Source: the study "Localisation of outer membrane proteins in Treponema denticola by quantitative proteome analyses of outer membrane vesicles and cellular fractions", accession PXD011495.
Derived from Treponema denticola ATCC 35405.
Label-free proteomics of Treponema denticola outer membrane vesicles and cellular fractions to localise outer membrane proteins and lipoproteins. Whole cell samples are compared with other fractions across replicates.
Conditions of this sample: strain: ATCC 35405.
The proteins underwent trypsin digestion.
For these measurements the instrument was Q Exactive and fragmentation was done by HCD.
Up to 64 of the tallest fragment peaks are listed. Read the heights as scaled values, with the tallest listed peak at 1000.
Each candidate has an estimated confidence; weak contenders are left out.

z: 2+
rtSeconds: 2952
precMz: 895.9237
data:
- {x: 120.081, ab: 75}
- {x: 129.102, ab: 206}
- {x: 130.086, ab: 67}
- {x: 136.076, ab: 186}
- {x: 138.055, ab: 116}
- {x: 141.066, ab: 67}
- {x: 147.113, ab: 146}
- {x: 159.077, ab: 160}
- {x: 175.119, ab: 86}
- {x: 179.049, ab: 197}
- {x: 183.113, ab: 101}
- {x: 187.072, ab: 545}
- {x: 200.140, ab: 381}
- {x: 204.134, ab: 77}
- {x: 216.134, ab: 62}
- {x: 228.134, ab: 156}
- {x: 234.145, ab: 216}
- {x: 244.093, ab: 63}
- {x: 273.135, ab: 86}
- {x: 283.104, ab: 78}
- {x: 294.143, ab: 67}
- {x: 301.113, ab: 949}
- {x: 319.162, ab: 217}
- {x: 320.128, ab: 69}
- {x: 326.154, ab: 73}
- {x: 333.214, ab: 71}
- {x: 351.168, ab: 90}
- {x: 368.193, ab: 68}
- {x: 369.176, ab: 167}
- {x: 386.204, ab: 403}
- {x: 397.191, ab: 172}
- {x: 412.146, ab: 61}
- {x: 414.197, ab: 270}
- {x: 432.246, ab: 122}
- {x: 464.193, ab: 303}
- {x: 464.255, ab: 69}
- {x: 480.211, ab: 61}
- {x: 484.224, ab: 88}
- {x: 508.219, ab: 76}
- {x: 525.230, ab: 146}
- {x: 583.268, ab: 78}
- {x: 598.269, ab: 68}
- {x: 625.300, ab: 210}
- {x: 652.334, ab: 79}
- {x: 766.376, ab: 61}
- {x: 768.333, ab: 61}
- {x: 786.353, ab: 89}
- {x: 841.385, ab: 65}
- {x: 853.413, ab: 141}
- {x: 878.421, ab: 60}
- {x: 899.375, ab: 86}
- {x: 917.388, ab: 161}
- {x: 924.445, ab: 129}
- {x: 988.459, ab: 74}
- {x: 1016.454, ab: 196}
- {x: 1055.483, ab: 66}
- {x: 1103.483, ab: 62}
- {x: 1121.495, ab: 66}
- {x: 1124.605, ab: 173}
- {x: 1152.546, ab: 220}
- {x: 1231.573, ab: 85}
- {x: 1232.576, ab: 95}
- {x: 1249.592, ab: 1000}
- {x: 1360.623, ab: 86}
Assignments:
- y12, 1249.59
- b3, 301.11
- b2, 187.07
- a4, 386.20
- internal NI-CO, 200.14
- b4, 414.20
- y11, 1152.55
- y2, 234.15
- y12²⁺, 625.30
- y1-H2O, 129.10
- internal PPMA, 397.19
- a2, 159.08
- internal NI, 228.13
- y1, 147.11
- b5-NH3, 525.23
- y8, 853.41
- y9, 924.45
- y12-NH3, 1232.58
- internal PPMAS, 484.22
- y13-NH3, 1360.62
- y12-H2O, 1231.57
- y6, 652.33
- b3-H2O, 283.10
- internal PPM, 326.15
- y3, 333.21
- y4, 464.26
- internal STM, 320.13
- internal PPMASN, 598.27
- y1-NH3, 130.09
- b11-H2O, 1121.50
- y10, 1055.48
- internal EN, 244.09
- y2-H2O, 216.13
- y7, 766.38
Peptide candidates:
1. GENIQPPMASNSTMVSK (0.99)
Mods: none
Formula: C73H123N21O27S2
Precursor error: -0.6 ppm
Intensity explained: 67%
Organism: Treponema denticola
Precursor neutral mass: 1789.833 Da